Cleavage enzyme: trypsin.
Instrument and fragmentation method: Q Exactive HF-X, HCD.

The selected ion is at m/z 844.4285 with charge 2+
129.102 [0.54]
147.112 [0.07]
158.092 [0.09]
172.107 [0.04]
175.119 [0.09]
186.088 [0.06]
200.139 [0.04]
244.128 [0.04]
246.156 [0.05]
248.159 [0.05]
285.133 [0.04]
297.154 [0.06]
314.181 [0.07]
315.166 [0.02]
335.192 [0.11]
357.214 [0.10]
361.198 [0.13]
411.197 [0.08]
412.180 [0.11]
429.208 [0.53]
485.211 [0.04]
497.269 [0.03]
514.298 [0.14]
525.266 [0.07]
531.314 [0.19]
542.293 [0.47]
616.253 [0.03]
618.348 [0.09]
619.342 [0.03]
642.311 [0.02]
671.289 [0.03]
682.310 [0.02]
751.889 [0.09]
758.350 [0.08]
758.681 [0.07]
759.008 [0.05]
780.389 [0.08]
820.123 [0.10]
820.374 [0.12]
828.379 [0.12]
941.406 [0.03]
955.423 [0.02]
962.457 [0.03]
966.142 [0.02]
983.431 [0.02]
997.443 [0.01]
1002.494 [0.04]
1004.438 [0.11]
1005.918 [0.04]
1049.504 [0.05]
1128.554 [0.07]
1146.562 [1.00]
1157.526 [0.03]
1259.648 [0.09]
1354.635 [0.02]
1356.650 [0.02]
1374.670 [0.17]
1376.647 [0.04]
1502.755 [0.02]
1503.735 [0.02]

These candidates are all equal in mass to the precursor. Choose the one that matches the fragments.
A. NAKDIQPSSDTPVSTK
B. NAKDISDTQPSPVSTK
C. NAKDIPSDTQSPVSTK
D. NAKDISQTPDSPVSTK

C; NAKDIPSDTQSPVSTK. Count of matched b and y ions: 14 for A, 15 for B, 17 for C and 15 for D.

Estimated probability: 0.99
Identified fragments:
129.102 y1-H2O
147.112 y1
158.092 a2
186.088 b2
200.139 internal AK
244.128 internal KD
248.159 y2
297.154 b3-NH3
314.181 b3
315.166 internal AKD
335.192 y3
357.214 internal KDI
411.197 b4-H2O
412.180 b4-NH3
429.208 b4
514.298 a5
525.266 y10++
531.314 y5
542.293 b5
616.253 internal PSDTQS
618.348 y6
751.889 y14++
1049.504 y10
1128.554 y11-H2O
1146.562 y11
1157.526 b11
1259.648 y12
1356.650 y13-H2O
1374.670 y13
1502.755 y14